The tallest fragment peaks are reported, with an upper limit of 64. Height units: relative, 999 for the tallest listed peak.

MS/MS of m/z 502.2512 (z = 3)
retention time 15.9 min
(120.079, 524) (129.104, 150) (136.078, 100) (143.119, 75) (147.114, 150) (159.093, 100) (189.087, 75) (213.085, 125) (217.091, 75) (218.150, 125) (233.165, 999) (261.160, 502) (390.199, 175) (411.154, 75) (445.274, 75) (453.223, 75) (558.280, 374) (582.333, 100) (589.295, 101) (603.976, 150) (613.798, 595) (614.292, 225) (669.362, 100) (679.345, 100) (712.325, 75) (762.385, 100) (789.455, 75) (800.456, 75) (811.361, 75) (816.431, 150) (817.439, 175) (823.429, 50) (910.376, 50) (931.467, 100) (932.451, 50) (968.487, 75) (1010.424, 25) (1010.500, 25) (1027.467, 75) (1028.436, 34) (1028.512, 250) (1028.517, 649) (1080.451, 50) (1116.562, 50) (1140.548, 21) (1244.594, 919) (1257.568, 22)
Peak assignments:
- 120.079: F immonium
- 129.104: y1-H2O
- 147.114: y1
- 213.085: internal PD
- 218.150: y2
- 233.165: a2
- 261.160: b2
- 390.199: b3
- 445.274: y4
- 558.280: y10^2
- 582.333: y5
- 613.798: y11-H2O^2
- 614.292: y11-NH3^2
- 669.362: y6
- 679.345: y12^2
- 816.431: y7
- 931.467: y8
- 1010.500: y9-H2O
- 1028.517: y9
- 1244.594: y11
Peptide call: FIESPDFSHQVAK - confident
Modified residues: none
Theoretical neutral mass: 1503.7358 Da
Backbone bonds with an ion: 11 of 12
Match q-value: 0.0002
Precursor neutral mass: 1503.732 Da
Residues the ladder does not order: Q10-V11

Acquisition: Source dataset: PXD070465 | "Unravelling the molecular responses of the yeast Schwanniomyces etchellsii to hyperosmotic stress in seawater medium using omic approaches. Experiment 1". Sample details: organism: Schwanniomyces etchellsii; strain: CECT 11406; material: yeast cells. Protease used: trypsin. MS used: TripleTOF 6600+.